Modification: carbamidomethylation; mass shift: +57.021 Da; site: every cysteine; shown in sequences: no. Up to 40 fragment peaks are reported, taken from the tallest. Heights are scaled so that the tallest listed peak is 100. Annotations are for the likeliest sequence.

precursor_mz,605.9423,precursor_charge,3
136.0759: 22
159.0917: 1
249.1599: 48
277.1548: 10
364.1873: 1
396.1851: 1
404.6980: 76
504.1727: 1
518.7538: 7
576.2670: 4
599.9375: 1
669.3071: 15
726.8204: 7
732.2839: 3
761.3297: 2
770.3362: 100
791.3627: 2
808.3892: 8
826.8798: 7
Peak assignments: 808.39 -> y6, 404.70 -> y6²⁺, 518.75 -> y8²⁺, 576.27 -> y9²⁺, 669.31 -> y10²⁺, 726.82 -> y11²⁺, 770.34 -> y12²⁺, 826.88 -> y13²⁺, 277.15 -> b2, 364.19 -> b3, 791.36 -> y6-NH3, 396.19 -> y6-NH3²⁺, 761.33 -> y12-H2O²⁺, 249.16 -> a2, 599.94 -> prec-H2O³⁺, 504.17 -> int. SDWD, 136.08 -> imm Y, 159.09 -> imm W
Peptide candidates:
#1 YISDWDLDPGRCYR [0.99]
PTMs: only the fixed ones
Molecular formula: C80H114N22O25S
Calculated mass: 1814.8046 Da
Bond coverage: 7 of 13
Observed mass: 1814.805 Da
Residues whose order the peaks leave open: L7-D8, P9-R14

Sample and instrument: Tandem mass spectra were obtained by HCD. No biological sample was used; the peptides were synthesised.